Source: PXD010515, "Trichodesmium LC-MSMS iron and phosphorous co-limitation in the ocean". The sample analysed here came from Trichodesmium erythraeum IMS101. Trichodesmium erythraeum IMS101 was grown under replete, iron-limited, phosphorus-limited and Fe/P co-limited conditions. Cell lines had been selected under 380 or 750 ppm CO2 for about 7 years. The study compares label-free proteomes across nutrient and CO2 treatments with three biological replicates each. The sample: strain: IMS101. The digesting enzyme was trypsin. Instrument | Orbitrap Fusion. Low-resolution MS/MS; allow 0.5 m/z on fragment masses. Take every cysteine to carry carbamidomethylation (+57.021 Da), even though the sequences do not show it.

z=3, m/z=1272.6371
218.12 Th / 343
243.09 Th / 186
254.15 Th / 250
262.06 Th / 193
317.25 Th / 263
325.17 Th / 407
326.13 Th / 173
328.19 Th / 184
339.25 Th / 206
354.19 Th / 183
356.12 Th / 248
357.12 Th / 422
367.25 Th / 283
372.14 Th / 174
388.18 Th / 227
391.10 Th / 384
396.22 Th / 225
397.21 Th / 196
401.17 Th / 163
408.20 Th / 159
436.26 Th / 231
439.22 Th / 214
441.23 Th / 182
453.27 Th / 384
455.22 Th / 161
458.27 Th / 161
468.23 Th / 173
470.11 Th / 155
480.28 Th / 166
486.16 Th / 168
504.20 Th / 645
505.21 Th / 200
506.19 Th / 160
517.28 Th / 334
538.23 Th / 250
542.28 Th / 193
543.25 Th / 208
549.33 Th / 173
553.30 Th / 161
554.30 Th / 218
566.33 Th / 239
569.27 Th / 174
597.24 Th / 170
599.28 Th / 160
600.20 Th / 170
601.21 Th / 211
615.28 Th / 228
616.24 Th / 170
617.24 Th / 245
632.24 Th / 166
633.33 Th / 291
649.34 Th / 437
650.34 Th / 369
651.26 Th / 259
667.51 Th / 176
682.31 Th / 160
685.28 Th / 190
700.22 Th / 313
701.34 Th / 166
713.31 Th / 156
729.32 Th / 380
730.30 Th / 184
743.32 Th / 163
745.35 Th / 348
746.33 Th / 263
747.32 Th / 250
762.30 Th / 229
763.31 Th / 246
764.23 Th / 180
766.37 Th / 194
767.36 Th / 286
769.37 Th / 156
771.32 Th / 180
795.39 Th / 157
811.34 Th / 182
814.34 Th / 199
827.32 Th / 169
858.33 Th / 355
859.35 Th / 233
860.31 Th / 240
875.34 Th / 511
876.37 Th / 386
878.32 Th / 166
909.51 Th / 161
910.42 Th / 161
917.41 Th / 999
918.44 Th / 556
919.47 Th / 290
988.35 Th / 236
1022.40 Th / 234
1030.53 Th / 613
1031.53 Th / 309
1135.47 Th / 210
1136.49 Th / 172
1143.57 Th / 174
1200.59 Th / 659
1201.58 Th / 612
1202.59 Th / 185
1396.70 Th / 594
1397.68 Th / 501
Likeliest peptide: IM(ox)NEIEELFPLNAGITIESECPVGLIGDDIEAVAK 0.99
Mods: oxidation on M2
Calculated monoisotopic mass: 3814.8897 Da
Mass error: -0.0 ppm
Bonds covered: 17 of 34
Source protein: Nitrogenase protein alpha chain (nifD, O84929)
Taxon: Trichodesmium erythraeum
Precursor neutral mass: 3814.889 Da
Fragment matches: y2 218.12; b2-H2O 243.09; y3 317.25; b3-H2O 357.12; y4 388.18; b4-H2O 486.16; b4 504.20; b4 13C 505.21; y5 517.28; b5-H2O 599.28; b5-NH3 600.20; b5 617.24; b6-NH3 729.32; b6-NH3 13C 730.30; y7 745.35; b7-NH3 858.33; b7-NH3 13C 859.35; y8 860.31; b7 875.34; y9 917.41; y9 13C 918.44; b8 988.35; b18^2 1022.40; y10 1030.53; y10 13C 1031.53; b9 1135.47; b9 13C 1136.49; y11 1143.57; y12 1200.59; y12 13C 1201.58; y14 1396.70; y14 13C 1397.68